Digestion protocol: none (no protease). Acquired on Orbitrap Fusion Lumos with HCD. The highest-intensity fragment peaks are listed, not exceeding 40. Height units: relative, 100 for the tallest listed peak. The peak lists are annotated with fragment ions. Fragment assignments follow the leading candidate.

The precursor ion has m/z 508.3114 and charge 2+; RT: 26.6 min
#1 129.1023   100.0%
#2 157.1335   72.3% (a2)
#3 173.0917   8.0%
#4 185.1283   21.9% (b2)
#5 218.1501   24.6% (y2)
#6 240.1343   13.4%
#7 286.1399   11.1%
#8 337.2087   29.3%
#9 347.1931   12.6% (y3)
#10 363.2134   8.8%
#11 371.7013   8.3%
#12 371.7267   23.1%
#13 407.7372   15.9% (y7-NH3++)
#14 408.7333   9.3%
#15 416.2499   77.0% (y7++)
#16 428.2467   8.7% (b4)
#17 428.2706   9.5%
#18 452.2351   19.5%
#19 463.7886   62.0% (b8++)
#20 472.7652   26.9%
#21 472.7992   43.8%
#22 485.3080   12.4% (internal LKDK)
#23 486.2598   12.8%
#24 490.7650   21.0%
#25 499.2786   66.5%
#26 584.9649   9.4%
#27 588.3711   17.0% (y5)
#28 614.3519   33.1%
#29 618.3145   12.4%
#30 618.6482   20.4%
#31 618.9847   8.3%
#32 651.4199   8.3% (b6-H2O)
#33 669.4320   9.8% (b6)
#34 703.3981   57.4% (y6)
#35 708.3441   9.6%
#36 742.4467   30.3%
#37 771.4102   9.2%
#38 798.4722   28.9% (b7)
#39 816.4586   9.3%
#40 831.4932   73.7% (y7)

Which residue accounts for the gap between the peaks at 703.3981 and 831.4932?
Observed 128.0951, residue mass 128.0950, matched to lysine (K).

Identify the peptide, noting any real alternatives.
ALKDKIEKA 0.95